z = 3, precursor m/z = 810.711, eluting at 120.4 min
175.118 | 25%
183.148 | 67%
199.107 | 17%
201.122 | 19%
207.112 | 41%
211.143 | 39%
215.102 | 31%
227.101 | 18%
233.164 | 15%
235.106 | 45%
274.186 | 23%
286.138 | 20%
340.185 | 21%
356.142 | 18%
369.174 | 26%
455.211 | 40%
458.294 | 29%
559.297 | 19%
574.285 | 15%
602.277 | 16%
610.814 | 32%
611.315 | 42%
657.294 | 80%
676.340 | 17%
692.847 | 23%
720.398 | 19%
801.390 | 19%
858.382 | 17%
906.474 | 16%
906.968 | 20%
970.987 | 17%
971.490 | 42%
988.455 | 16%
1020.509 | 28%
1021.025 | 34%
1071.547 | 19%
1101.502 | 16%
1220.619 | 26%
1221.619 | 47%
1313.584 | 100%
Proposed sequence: PLEDFISDSLPDNSSHC[+57.0215]LEVR
Confidence in the match: confident, 99%
Mods: carbamidomethylation on C17
Matched intensity: 44%
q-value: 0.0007
Protein match: Arginyl-tRNA--protein transferase 1 (ATE1, A0A671WXU5)
Measured neutral mass: 2429.111 Da
Peak identities:
ion	m/z
y1+	175.118
a2+	183.148
internal-IS	201.122
b2+	211.143
y2+	274.186
b3+	340.185
b4+	455.211
a5+	574.285
b5+	602.277
y11++	657.294
y5+	676.340
y15++	858.382
y17++	988.455
y9+	1101.502
y11+	1313.584

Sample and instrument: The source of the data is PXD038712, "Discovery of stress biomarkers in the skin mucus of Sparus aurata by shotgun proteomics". This one is from Sparus aurata. Sample details: material: skin mucus; treatment: hypoxia. The peptides result from digestion with trypsin. Tandem mass spectra were obtained on Q Exactive.